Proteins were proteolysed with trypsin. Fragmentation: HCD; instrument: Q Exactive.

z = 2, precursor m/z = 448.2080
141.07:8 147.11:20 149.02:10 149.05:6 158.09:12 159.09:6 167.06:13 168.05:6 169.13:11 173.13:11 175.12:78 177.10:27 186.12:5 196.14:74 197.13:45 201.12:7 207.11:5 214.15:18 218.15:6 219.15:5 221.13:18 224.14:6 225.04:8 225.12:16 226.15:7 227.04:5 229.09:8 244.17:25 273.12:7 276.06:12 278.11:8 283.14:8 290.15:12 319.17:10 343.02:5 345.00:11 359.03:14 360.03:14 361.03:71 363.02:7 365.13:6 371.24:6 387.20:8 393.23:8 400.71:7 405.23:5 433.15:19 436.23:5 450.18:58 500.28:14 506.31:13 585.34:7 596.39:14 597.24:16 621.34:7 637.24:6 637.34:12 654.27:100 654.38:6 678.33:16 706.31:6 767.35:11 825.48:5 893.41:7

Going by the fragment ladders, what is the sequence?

Neutral precursor mass: 894.401 Da, from m/z 448.2080 at charge 2+.

Here is the y series, read from the C-terminus and starting from water plus a proton (19.018):
y1 175.12: +156.10 = R
y2 290.15: +115.03 = D
y3 450.18: +160.03 = C(+57.02)
y4 597.24: +147.06 = F
y5 654.27: +57.03 = G
y6 767.35: +113.08 = L/I
Gap from the last y ion to MH+: 128.06 = Q

The peptide matched here is QLGFC[+57.0215]DR; its mass is calculated as 894.402 Da. Telling L from I takes more than these masses.

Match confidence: 0.99
Marked peaks:
158.09 → y1-NH3
175.12 → y1
214.15 → a2
224.14 → b2-H2O
225.12 → b2-NH3
273.12 → y2-NH3
290.15 → y2
365.13 → internal GFC[+57.0215]
433.15 → y3-NH3
450.18 → y3
597.24 → y4
637.24 → y5-NH3
654.27 → y5
767.35 → y6